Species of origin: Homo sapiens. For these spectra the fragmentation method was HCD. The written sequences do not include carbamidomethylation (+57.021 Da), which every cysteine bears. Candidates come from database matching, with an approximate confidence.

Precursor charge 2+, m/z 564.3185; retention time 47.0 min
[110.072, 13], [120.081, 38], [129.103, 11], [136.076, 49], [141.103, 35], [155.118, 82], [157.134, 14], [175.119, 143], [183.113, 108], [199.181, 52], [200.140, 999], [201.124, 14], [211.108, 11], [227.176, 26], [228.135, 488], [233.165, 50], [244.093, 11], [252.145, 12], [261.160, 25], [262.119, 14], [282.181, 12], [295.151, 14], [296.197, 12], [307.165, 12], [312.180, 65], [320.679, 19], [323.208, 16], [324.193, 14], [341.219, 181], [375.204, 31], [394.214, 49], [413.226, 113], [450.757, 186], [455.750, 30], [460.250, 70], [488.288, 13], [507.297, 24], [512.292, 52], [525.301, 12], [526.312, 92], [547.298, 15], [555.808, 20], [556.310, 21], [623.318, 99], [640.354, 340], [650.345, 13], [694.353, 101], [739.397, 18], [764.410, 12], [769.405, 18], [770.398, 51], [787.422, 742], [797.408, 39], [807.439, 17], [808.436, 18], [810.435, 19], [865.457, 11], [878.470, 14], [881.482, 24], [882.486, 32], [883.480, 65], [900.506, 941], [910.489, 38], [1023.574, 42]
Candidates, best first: {"NILFNLTHR": "99%"}
Molecular formula: C51H82N16O13
Precursor mass error: -2.0 ppm
Backbone bonds with an ion: 8 of 8
From protein: Oncostatin-M-specific receptor subunit beta (OSMR, Q99650)
Location: 322-330
Organism: Homo sapiens
Neutral mass: 1126.622 Da
Order taken from the database: none
Peaks accounted for: 110.07 is imm H, 120.08 is imm F, 175.12 is y1, 199.18 is int IL-CO, 200.14 is a2, 211.11 is b2-NH3, 227.18 is int IL, 228.14 is b2, 233.17 is int LF-CO, 261.16 is int LF, 262.12 is int FN, 295.15 is y2-NH3, 312.18 is y2, 320.68 is y5(2+), 323.21 is b3-H2O, 324.19 is b3-NH3, 341.22 is b3, 375.20 is int LFN, 394.21 is y6(2+), 413.23 is y3, 450.76 is y7(2+), 488.29 is b4, 507.30 is y8(2+), 526.31 is y4, 555.81 is prec-NH3(2+), 556.31 is prec-NH3(2+) 13C, 640.35 is y5, 769.41 is y6-H2O, 770.40 is y6-NH3, 787.42 is y6, 883.48 is y7-NH3, 900.51 is y7